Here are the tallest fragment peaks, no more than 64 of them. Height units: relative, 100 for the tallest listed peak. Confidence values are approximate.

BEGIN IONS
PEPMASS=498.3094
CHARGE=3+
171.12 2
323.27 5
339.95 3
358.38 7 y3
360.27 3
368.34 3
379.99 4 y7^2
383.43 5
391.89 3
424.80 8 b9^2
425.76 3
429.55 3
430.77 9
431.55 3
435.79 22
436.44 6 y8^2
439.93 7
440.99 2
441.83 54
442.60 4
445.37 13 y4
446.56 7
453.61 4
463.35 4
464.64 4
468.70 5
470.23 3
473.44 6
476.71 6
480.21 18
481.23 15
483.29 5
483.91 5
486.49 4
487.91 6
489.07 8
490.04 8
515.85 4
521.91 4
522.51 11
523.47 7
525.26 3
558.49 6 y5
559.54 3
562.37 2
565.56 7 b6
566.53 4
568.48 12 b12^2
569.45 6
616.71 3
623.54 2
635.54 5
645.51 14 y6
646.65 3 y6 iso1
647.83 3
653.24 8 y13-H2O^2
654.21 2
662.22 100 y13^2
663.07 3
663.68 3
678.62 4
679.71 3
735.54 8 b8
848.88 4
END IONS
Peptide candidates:
1. AVPLALGLLSISNPK [0.99]
Molecular formula: C69H121N17O19
Monoisotopic mass: 1491.9025 Da
Matched intensity: 38%
Backbone bonds with an ion: 8 of 14
Neutral mass: 1491.906 Da
Stretches of unproven order: A1-V2, P3-L6, N13-K15

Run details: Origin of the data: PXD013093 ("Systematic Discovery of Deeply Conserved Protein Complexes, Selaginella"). Sampled organism(s): Selaginella moellendorffii. Sample details: run type: fraction series; material: green tissue; extract: native protein extract, size exclusion chromatography; fraction: SEC fraction 06. Peptides were generated by digestion with trypsin. Measured on Orbitrap Fusion Lumos. The fragment scans are low resolution (about ±0.5 m/z).